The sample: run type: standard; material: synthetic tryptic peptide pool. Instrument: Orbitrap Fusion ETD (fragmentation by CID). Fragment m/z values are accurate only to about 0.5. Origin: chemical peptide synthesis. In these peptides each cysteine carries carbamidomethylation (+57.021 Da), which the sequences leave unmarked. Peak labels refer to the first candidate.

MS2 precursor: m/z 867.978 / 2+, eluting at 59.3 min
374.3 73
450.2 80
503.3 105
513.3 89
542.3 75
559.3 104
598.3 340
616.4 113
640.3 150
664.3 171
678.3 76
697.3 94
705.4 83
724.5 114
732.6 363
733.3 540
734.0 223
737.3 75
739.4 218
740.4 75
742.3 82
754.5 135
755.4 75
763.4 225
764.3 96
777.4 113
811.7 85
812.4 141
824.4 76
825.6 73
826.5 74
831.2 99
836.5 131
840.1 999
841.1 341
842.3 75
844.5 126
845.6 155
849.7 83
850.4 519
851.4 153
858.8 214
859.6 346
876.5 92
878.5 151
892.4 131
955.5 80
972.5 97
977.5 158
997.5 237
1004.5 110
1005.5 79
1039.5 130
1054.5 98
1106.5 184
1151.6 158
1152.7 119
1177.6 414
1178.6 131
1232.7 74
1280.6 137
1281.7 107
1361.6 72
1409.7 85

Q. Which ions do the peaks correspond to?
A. {"y3": 374.3, "y4": 503.3, "y5": 616.4, "y6": 763.4, "y7": 876.5, "y8": 1004.5, "y9": 1151.6, "y10": 1280.6, "y12^2": 754.5, "b8": 972.5, "b10": 1232.7, "b11": 1361.6, "y5-H2O": 598.3, "b7-NH3": 842.3, "b8-NH3": 955.5, "y6 13C": 764.3, "y8 13C": 1005.5, "y9 13C": 1152.7, "y10 13C": 1281.7}

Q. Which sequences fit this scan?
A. NLVQEFQIFLENLK
Certainty: very high, 99%